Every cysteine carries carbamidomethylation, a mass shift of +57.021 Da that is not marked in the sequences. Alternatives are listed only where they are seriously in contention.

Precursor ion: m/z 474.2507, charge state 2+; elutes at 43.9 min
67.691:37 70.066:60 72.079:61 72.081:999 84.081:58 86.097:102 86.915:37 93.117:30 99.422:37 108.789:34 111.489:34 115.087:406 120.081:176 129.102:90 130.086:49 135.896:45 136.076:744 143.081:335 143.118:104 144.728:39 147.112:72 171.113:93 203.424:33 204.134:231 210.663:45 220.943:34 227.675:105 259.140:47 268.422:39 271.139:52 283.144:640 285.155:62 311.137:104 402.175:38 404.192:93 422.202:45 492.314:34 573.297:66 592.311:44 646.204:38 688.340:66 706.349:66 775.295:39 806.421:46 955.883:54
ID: AAVNGLW[Dioxidation]GK (probable)
Precursor error: -0.4 ppm; Bonds covered: 6 of 8; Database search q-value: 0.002
Interpreted peaks: 147.112 is y1+ | 204.134 is y2+ | 422.202 is y3+ | 592.311 is y5+ | 706.349 is y6+ | 143.081 is b2+ | 129.102 is y1-H2O+ | 130.086 is y1-NH3+ | 404.192 is y3-H2O+ | 115.087 is a2+ | 143.118 is AV-CO internal | 171.113 is AV internal | 271.139 is VNG internal | 285.155 is AVN internal | 72.081 is imm V | 84.081 is imm K-NH3 | 86.097 is imm L/I

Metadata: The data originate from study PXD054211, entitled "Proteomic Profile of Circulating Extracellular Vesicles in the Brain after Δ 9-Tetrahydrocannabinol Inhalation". The biological source of the sample is Rattus norvegicus. Conditions of this sample: strain: Wistar; material: cerebrospinal fluid extracellular vesicles; extract: size-exclusion EV isolation, RIPA lysis, tryptic digest. The protein sample was treated with trypsin for digestion. Acquisition instrument: Q Exactive HF-X.